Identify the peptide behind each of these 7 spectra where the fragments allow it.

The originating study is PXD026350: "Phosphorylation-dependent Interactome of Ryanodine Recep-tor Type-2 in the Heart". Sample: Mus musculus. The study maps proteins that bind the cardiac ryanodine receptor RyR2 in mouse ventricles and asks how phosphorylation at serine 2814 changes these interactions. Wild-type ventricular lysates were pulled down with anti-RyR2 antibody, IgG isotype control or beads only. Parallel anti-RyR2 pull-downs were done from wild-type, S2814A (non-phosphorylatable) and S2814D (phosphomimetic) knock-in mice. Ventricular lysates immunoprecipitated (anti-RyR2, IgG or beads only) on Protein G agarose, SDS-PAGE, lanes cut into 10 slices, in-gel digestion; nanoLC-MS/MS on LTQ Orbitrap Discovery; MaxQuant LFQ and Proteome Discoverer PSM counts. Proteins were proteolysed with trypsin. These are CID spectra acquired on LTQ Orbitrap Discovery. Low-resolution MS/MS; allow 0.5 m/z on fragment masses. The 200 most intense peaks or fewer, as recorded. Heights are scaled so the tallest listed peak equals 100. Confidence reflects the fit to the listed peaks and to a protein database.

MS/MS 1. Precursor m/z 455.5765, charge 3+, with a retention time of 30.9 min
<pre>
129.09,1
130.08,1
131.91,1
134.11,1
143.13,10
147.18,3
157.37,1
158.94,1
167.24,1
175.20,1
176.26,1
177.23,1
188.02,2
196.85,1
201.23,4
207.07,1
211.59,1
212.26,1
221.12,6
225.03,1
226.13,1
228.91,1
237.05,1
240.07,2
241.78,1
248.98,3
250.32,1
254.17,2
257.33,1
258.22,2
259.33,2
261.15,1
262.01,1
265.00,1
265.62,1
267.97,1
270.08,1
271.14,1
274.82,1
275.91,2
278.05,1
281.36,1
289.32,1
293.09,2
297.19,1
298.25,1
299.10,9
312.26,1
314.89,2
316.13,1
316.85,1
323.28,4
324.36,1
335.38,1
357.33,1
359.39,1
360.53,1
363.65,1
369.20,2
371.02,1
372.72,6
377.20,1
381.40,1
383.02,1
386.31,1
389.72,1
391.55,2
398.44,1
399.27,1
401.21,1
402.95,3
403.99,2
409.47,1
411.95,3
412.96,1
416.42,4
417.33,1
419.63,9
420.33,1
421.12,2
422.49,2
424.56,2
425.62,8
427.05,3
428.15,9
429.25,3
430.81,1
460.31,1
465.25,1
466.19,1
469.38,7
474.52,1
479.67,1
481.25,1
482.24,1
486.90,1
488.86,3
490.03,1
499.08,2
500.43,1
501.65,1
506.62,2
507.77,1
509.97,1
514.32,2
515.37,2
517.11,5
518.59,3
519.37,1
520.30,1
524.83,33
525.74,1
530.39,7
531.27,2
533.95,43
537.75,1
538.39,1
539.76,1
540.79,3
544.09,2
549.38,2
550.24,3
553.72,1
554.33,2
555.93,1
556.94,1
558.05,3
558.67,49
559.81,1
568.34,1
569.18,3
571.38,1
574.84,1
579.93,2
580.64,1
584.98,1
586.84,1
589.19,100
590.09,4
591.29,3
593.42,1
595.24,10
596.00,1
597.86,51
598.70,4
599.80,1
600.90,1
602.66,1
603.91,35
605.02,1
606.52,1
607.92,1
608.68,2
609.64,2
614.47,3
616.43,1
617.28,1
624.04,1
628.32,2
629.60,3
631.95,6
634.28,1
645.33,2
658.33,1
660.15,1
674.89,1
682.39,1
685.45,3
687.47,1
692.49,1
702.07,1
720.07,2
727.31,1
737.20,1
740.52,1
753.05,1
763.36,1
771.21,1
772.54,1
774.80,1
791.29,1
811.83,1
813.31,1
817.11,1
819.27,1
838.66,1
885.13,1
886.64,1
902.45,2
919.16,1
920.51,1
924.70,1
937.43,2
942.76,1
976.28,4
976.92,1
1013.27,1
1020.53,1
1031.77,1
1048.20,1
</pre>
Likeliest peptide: [+57.0215]-IQEYEKQLEK
Probability correct: 90%
Error: +6.8 ppm
Annotated peaks: 143.13: a1, 147.18: y1, 299.10: b2, 323.28: y5 2+, 428.15: b3, 429.25: b3 isotope, 469.38: y7 2+, 488.86: b7 2+, 499.08: y4-H2O, 517.11: y4, 524.83: y8-H2O 2+, 533.95: y8 2+, 589.19: y9-NH3 2+ or y9-H2O 2+, 597.86: y9 2+, 609.64: b9 2+, 976.28: b7

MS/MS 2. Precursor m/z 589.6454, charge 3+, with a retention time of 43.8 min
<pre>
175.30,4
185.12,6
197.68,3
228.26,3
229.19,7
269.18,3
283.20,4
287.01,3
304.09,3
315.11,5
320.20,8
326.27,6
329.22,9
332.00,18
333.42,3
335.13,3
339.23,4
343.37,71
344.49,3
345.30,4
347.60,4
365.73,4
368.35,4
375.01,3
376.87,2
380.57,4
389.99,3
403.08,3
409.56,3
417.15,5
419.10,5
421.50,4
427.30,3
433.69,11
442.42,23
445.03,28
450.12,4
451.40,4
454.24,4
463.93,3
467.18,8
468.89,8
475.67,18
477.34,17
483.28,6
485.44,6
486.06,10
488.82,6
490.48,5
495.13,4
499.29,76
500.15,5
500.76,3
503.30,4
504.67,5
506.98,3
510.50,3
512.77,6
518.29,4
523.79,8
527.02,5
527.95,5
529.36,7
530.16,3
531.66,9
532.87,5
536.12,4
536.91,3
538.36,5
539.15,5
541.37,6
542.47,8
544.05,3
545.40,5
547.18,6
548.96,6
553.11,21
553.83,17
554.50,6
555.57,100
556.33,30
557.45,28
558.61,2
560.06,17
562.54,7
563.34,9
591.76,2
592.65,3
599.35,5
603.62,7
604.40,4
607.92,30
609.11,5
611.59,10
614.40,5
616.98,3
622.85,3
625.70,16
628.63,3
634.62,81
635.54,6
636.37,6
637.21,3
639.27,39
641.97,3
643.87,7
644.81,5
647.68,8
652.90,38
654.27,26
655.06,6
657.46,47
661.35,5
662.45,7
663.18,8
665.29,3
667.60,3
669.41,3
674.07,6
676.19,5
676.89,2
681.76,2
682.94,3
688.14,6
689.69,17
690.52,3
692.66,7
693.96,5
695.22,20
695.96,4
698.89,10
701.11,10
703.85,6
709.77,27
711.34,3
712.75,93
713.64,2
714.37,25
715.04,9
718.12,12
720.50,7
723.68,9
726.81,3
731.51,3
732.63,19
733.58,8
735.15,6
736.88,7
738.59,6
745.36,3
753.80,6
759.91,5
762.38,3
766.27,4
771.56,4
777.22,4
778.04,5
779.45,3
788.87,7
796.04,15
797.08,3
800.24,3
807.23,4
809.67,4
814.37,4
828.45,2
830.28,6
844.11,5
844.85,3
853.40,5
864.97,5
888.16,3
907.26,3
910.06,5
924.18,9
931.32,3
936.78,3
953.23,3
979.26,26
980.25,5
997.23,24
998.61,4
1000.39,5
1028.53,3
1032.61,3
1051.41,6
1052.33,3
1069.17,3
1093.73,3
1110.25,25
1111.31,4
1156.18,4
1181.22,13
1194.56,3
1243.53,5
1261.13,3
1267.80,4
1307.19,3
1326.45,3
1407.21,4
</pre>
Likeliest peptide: LW[+31.9898]IYSTSNLASGVPAR
Probability correct: 90%
Error: +8.2 ppm
Annotated peaks: 329.22: y7 2+, 332.00: b2, 343.37: y3, 433.69: y9-H2O 2+, 445.03: b3, 477.34: y10-H2O 2+, 486.06: y10 2+, 499.29: y5 or b8 2+, 555.57: b9 2+, 607.92: b4, 609.11: b4 isotope, 625.70: b11-H2O 2+, 634.62: b11 2+, 639.27: y7-H2O, 652.90: y13-H2O 2+, 654.27: b12-H2O 2+, 657.46: y7, 663.18: b12 2+, 695.22: b5, 712.75: b13 2+, 718.12: y14 2+, 979.26: b8-H2O, 980.25: b8-H2O isotope, 997.23: b8, 1110.25: b9, 1111.31: b9 isotope

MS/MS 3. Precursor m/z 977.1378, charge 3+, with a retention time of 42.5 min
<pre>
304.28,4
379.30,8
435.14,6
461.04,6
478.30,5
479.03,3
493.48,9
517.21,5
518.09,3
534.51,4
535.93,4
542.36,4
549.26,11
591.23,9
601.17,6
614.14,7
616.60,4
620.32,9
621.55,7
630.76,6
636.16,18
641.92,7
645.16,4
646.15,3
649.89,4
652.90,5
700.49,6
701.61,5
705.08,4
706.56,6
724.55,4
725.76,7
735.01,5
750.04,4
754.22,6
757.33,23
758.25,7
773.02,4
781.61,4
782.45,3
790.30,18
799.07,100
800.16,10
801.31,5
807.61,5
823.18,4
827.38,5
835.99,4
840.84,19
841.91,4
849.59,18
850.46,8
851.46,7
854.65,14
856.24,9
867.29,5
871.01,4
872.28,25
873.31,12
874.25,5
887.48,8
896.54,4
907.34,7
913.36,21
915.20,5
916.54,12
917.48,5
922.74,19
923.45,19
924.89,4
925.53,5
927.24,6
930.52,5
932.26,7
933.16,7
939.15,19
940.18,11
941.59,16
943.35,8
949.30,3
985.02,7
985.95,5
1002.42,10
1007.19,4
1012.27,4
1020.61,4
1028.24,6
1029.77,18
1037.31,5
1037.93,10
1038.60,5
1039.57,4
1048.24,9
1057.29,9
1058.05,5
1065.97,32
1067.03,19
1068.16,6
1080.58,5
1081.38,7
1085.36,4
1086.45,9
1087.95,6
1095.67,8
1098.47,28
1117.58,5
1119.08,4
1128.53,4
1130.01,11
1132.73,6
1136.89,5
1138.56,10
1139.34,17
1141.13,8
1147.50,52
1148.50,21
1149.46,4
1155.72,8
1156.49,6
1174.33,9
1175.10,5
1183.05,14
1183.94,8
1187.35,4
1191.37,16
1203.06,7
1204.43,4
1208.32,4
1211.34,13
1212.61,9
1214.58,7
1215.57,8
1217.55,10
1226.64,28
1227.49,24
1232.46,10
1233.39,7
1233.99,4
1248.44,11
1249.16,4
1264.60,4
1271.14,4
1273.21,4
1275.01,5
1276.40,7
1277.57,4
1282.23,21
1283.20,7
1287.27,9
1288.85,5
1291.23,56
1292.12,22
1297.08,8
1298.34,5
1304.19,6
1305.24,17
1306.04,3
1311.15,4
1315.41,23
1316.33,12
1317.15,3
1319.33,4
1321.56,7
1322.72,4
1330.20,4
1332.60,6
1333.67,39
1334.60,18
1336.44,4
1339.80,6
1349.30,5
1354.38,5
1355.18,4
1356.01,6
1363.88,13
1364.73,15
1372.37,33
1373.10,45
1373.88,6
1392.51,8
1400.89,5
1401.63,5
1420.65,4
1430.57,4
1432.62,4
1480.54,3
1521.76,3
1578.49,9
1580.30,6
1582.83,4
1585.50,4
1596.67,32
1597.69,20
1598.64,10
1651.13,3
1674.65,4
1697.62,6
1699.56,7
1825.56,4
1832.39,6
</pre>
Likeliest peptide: [+57.0215]-KYESAYGTQFTPC[+57.0215]QLLLDHANNSSK
Probability correct: 85%
Error: +6.9 ppm
Annotated peaks: 435.14: y4, 549.26: y5, 620.32: y6, 636.16: b5, 757.33: y7, 758.25: y7 isotope, 799.07: y14 2+, 849.59: y15 2+, 856.24: b7, 872.28: y8, 873.31: y8 isotope, 916.54: b15 2+, 1029.77: b17 2+, 1037.93: y18 2+, 1065.97: y19 2+, 1085.36: b9, 1098.47: y10, 1138.56: y20-H2O 2+, 1147.50: y20 2+, 1155.72: b19 2+, 1183.05: y21 2+, 1191.37: b20 2+, 1217.55: y22-H2O 2+, 1226.64: y22 2+, 1232.46: b10, 1233.39: b10 isotope, 1248.44: b21 2+, 1291.23: y23 2+, 1305.24: b22 2+, 1315.41: b11-H2O, 1316.33: b11-H2O isotope, 1333.67: b11, 1334.60: b11 isotope, 1373.10: y24 2+, 1392.51: b24 2+, 1430.57: b12, 1596.67: y14, 1597.69: y14 isotope

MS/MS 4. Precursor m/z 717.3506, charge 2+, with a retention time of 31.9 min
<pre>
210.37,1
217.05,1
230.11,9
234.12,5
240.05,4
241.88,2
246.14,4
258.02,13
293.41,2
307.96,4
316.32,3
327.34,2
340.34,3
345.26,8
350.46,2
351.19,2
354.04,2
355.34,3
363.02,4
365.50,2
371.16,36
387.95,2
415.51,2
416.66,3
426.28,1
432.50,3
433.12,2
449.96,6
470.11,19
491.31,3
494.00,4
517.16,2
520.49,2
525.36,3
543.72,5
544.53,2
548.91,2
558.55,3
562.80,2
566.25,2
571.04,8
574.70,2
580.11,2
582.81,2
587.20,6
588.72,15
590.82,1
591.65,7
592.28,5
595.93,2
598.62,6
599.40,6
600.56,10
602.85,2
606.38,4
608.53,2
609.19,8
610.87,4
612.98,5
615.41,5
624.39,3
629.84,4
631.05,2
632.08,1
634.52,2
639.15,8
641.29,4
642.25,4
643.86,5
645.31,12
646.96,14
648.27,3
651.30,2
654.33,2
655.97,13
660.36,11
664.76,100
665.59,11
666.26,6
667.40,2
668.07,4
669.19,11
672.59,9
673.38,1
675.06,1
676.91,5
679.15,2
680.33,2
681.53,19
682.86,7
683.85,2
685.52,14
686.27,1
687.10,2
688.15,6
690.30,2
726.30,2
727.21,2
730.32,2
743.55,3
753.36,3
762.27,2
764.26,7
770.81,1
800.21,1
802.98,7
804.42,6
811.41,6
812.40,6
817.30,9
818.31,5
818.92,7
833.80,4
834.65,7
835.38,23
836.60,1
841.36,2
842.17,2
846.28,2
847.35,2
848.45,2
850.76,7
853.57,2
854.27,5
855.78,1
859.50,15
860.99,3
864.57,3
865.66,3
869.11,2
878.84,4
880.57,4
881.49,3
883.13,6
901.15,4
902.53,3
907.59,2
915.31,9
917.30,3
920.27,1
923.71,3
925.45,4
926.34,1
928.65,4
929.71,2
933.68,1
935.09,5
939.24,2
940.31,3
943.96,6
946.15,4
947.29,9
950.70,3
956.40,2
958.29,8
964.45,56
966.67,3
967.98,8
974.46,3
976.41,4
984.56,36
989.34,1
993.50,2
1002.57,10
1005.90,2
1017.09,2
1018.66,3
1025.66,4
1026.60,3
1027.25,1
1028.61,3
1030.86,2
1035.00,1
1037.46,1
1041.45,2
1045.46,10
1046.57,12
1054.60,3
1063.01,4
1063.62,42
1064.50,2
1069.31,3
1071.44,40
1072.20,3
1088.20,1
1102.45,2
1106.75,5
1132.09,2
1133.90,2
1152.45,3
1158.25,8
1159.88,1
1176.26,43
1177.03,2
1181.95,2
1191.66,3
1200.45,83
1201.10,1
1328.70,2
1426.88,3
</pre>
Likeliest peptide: [+57.0215]-SIIVEDNRSEQS
Probability correct: 85%
Error: +5.1 ppm
Annotated peaks: 230.11: a2, 234.12: y2, 240.05: b2-H2O, 258.02: b2, 363.02: y3, 371.16: b3, 449.96: y4, 470.11: b4, 588.72: y10 2+, 645.31: y11 2+, 664.76: b11 2+, 817.30: y7-H2O, 835.38: y7, 947.29: y8-NH3, 964.45: y8, 984.56: b8, 1045.46: y9-H2O, 1063.62: y9, 1064.50: y9 isotope, 1071.44: b9, 1176.26: y10, 1200.45: b10

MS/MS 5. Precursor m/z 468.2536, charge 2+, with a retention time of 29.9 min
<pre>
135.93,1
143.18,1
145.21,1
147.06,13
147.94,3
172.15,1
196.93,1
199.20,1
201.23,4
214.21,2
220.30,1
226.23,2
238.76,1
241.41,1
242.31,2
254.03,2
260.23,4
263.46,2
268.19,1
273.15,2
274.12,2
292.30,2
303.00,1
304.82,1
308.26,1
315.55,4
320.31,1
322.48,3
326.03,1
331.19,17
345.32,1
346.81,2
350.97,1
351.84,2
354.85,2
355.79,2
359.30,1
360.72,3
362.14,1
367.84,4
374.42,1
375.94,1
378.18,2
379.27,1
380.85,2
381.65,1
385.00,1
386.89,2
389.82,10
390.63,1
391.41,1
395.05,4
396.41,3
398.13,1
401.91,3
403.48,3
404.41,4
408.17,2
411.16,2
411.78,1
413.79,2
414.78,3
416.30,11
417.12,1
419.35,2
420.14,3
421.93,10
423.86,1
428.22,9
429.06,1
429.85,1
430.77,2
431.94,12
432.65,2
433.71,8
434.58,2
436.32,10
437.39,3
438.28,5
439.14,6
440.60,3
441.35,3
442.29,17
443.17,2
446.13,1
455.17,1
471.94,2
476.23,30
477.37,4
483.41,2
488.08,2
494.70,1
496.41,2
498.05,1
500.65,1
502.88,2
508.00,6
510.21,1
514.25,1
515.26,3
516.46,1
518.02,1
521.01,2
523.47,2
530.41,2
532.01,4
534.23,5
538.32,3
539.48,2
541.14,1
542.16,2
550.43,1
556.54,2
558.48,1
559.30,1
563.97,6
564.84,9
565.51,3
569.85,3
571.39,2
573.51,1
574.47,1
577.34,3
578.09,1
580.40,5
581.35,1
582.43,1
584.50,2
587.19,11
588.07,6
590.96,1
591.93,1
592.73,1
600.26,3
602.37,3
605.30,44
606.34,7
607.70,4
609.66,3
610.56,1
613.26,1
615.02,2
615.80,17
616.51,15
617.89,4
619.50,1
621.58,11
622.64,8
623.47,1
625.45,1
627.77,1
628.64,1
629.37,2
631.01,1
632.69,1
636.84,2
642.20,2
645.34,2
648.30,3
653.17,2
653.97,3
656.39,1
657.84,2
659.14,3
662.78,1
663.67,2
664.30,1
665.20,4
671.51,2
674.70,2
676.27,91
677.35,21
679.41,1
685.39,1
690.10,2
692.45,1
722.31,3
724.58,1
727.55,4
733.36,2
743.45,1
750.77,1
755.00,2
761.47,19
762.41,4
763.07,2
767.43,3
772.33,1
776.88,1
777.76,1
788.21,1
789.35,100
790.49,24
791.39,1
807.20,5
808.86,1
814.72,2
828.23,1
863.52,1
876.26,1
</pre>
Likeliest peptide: [+57.0215]-RFDEAIK
Probability correct: 70%
Annotated peaks: 147.06: y1, 260.23: y2, 331.19: y3, 442.29: y4-H2O, 476.23: b3, 477.37: b3 isotope, 587.19: b4-H2O, 588.07: b4-H2O isotope, 605.30: b4, 606.34: b4 isotope, 676.27: b5, 677.35: b5 isotope, 722.31: y6, 789.35: b6, 790.49: b6 isotope

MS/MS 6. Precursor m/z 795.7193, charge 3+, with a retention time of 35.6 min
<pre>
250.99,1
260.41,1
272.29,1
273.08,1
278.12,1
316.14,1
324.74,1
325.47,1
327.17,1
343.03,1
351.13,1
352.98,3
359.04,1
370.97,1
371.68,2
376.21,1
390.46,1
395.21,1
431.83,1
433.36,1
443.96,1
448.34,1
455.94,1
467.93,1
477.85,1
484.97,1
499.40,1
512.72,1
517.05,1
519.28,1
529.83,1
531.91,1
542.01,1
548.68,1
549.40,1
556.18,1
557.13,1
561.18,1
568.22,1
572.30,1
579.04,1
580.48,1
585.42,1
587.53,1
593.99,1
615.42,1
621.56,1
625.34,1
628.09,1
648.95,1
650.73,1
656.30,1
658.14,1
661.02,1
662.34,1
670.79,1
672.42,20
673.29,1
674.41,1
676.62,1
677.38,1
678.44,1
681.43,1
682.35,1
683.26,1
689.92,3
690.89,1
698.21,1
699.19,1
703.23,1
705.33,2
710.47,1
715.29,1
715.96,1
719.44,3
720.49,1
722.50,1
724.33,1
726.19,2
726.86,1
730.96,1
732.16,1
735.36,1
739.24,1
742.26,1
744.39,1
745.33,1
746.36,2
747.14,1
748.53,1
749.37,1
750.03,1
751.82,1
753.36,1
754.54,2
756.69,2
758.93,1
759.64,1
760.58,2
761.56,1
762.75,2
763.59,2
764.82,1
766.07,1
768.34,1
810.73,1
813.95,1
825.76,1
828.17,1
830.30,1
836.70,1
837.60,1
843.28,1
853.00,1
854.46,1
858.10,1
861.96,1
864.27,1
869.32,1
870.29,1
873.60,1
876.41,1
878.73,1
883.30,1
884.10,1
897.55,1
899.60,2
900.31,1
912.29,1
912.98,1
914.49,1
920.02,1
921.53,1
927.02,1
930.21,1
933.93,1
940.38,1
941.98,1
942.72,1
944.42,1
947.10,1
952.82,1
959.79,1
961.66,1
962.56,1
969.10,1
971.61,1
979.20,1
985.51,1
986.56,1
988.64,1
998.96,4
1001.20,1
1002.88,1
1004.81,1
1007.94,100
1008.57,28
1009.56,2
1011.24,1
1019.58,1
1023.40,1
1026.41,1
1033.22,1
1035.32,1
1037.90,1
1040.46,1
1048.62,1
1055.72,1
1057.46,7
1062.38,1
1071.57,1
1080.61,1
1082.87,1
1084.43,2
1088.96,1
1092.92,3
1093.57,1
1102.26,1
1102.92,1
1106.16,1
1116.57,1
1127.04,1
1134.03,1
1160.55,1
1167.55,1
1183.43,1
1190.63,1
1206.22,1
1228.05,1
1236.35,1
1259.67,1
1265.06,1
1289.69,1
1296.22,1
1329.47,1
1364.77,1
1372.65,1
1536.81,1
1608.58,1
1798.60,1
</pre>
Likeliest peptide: EAAVPEEEGGTPEKE[+57.0215]ISIEDAK
Probability correct: 10%
Other contenders: EAAVPEEEGGTPE[+57.0215]KEISIEDAK (prob. 10%); EAAVPEEEGGTPEKEISIED[+57.0215]AK (prob. 5%); EAAVPEEEGGTPEK[+57.0215]EISIEDAK (prob. 5%)
The peaks do not settle the modification site.
Annotated peaks for the leading candidate: 352.98: b4-H2O, 672.42: y18 3+, 705.33: y19 3+, 998.96: y18-H2O 2+, 1007.94: y18 2+, 1057.46: y19 2+, 1092.92: y20 2+

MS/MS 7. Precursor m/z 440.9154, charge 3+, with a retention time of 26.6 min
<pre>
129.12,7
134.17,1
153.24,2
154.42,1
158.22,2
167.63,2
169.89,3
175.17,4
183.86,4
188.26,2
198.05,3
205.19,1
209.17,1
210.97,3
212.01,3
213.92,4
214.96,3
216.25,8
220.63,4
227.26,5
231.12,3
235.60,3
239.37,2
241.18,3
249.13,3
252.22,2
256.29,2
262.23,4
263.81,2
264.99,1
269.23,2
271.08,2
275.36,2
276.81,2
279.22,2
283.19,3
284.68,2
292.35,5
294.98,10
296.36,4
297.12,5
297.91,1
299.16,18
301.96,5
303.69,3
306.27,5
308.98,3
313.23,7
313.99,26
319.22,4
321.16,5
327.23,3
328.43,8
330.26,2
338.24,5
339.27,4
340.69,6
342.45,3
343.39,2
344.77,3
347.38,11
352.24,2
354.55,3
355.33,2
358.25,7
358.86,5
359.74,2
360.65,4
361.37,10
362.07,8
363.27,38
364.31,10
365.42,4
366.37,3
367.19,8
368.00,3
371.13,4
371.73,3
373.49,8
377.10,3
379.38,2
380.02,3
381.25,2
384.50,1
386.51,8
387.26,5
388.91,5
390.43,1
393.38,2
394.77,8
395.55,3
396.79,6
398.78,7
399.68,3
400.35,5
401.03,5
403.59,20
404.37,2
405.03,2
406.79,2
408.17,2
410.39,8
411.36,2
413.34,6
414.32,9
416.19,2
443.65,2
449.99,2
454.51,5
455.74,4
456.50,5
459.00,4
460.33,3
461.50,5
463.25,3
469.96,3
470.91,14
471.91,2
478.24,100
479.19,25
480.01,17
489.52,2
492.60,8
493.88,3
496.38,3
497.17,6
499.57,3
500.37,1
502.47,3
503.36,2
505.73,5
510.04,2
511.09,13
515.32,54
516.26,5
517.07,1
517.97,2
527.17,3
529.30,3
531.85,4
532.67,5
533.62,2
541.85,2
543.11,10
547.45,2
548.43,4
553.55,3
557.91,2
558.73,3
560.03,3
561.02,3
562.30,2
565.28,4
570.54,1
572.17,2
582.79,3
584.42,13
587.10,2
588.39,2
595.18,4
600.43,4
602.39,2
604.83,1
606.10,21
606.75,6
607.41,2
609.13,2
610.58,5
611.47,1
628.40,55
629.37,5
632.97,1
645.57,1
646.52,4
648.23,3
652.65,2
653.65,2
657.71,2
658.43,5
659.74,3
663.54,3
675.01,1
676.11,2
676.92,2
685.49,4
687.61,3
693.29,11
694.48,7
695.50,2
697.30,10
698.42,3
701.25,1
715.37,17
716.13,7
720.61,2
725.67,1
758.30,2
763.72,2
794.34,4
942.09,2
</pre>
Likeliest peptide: [+57.0215]-SRLTISKDTSR
Probability correct: 70%
Annotated peaks: 175.17: y1, 262.23: y2, 347.38: y6 2+, 363.27: y3, 364.31: y3 isotope, 403.59: y7 2+, 414.32: b3, 470.91: b8-H2O 2+, 478.24: y4, 479.19: y4 isotope, 511.09: y9 2+, 515.32: b4, 516.26: b4 isotope, 606.10: y5, 628.40: b5, 629.37: b5 isotope, 693.29: y6, 715.37: b6